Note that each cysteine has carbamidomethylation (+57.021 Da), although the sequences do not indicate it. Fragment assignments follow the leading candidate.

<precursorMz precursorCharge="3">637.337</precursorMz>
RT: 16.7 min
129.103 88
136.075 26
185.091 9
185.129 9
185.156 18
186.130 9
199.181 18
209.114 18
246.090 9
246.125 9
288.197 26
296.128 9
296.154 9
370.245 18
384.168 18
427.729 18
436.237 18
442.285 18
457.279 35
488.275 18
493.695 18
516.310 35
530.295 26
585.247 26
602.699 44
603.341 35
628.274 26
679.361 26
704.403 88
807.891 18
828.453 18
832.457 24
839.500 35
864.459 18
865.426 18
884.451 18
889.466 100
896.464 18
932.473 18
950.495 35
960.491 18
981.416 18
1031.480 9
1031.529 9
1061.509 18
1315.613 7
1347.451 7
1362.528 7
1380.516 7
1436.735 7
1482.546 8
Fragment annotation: 516.310 y4; 603.341 y5; 704.403 y6; 832.457 y7; 889.466 y8; 457.279 b4; 950.495 b9; 436.237 y8-H2O^2+; 932.473 b9-H2O; 1061.509 b11-NH3
Match: KSQIFSTASAGQTSVEIR 90%
Elemental formula: C81H136N24O29; Calculated mass: 1908.9905 Da; Share of listed intensity explained: 35%; Bonds covered: 7 of 17; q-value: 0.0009; Precursor neutral mass: 1908.989 Da; Residues whose order the peaks leave open: K1-I4, F5-S9, V15-R18

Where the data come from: Sample conditions: organism: Schwanniomyces etchellsii; strain: CECT 11406; material: yeast cells. Proteins were digested with trypsin. Source instrument: TripleTOF 6600+.